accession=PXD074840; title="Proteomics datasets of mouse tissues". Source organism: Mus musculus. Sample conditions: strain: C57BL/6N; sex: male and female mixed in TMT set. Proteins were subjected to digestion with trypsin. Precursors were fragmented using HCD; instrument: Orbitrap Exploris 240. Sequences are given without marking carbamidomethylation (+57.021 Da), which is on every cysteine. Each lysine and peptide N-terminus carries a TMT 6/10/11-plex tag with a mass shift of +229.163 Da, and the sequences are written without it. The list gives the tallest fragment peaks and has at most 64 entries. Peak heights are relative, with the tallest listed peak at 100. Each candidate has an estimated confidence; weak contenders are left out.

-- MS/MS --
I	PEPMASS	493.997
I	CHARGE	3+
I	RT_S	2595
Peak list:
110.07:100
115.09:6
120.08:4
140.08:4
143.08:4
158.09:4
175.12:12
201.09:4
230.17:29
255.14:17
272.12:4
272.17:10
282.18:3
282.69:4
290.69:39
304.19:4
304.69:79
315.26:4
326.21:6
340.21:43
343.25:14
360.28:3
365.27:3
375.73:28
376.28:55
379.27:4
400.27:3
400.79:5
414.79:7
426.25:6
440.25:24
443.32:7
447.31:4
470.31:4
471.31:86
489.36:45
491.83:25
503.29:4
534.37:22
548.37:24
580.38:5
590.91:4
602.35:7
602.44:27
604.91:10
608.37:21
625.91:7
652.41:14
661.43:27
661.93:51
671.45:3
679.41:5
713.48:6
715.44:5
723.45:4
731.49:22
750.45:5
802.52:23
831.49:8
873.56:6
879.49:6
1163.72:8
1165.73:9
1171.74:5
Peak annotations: {"y1 +R": 175.12, "y2 +P": 272.17, "y6": 652.41, "y7 +A": 723.45, "b2 +GL": 400.27, "b3(2+) +K": 379.27, "b4(2+) +A": 414.79, "b6(2+) +PG": 491.83, "b7(2+) +I": 548.37, "b8(2+) +I": 604.91, "y1-NH3": 158.09, "y2-NH3": 255.14, "cleaved tag": 230.17}
Best match: GLKAPGIIPR
Estimated confidence: probable, 90%
Could also be: none
Modified residues: only the fixed ones | Chemical formula: C63[13C]8H124N16[15N]2O15 | Monoisotopic mass: 1478.9703 Da | Matched intensity: 16% | Source protein: ATP synthase F(1) complex subunit alpha, mitochondrial (Atp5f1a, Q03265) | Organism: Mus musculus | Observed mass: 1478.969 Da | Stretches of unproven order: G1-L2, P5-G6